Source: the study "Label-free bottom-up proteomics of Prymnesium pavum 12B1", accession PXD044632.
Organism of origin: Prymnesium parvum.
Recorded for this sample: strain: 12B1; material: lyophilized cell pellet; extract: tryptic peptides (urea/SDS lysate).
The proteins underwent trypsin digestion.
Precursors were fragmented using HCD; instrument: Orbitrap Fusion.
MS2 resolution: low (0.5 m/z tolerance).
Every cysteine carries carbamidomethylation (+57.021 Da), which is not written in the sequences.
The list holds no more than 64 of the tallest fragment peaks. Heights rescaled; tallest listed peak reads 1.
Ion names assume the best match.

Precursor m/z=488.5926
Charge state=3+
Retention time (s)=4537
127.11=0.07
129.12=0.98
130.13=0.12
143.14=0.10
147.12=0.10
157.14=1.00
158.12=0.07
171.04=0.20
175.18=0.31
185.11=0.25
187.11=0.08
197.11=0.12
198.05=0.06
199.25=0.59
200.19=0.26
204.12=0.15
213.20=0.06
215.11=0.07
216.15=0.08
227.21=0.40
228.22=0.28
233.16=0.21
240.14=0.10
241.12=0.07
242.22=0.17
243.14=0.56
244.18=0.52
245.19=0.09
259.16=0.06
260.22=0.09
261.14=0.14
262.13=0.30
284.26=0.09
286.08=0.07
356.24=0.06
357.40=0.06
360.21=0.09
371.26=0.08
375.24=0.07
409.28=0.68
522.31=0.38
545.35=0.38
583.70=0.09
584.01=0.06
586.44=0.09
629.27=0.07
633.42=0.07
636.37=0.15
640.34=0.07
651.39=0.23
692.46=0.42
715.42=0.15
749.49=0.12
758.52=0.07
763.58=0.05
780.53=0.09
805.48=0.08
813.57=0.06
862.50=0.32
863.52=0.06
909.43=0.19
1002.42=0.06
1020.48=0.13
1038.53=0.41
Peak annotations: 175.18 y1; 262.13 y2; 409.28 y3; 522.31 y4; 651.39 y5; 780.53 y6; 909.43 y7; 1038.53 y8; 583.70 y9^2+; 640.34 y10^2+; 185.11 b2; 813.57 b7; 633.42 y5-18; 1020.48 y8-18; 636.37 b11-18^2+; 157.14 a2 or y1-18
Candidate: AILKEEEEIFSR (secure)
PTMs: none | Mass error: -7.4 ppm | Matched intensity: 35% | Backbone bonds with an ion: 10 of 11 | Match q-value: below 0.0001 | Measured neutral mass: 1462.756 Da